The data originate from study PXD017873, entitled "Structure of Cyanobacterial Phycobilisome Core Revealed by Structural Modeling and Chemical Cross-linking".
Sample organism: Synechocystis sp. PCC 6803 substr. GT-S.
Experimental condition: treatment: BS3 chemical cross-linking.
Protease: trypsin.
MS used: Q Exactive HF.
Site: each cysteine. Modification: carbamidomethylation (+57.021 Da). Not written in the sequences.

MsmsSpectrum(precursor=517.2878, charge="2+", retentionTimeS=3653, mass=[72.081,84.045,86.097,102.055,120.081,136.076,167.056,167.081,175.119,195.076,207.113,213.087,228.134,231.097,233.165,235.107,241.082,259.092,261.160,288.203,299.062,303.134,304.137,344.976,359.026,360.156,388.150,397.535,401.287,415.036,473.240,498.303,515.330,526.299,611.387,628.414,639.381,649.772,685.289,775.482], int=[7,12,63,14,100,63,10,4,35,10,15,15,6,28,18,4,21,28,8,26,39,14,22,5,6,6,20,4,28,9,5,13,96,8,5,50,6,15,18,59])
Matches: {"EEFLNLIR": "high"}
PTMs: none
Elemental formula: C47H76N12O14
Calculated mass: 1032.5604 Da
Matched intensity: 69%
Backbone bonds with an ion: 6 of 7
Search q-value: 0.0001
Protein's organism: Synechocystis sp.
Precursor neutral mass: 1032.561 Da
Order taken from the database: none
Peak identities: 175.119 y1, 288.203 y2, 401.287 y3, 515.330 y4, 628.414 y5, 775.482 y6, 259.092 b2, 498.303 y4-NH3, 611.387 y5-NH3, 241.082 b2-H2O, 388.150 b3-H2O, 102.055 a1, 231.097 a2, 228.134 internal LN, 233.165 internal FL-CO, 261.160 internal FL, 84.045 immonium E-H2O, 86.097 immonium L/I, 120.081 immonium F